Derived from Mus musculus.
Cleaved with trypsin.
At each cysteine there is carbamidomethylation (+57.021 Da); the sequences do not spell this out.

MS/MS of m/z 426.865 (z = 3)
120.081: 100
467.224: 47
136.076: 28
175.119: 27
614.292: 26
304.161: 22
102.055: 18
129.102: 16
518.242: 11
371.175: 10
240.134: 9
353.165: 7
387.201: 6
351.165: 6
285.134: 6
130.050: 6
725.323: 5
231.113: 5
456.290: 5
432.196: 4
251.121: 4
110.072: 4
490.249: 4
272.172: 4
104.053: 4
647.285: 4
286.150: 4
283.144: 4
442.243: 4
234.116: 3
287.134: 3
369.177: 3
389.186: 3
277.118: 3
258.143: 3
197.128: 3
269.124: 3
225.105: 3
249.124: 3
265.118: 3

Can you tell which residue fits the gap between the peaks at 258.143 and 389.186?
They sit 131.043 apart, and that matches methionine (M) (residue mass 131.040).

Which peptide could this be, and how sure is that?
EKMFEFYER - confident

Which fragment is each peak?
{"102.055": "a1", "104.053": "imm M", "120.081": "imm F", "136.076": "imm Y", "175.119": "y1", "234.116": "y3 2+", "240.134": "b2-H2O", "249.124": "int. FE-CO", "258.143": "b2", "277.118": "int. FE", "286.150": "y2-H2O", "287.134": "y2-NH3", "304.161": "y2", "371.175": "b3-H2O", "389.186": "b3", "467.224": "y3", "518.242": "b4-H2O", "614.292": "y4", "647.285": "b5-H2O", "725.323": "y5-H2O"}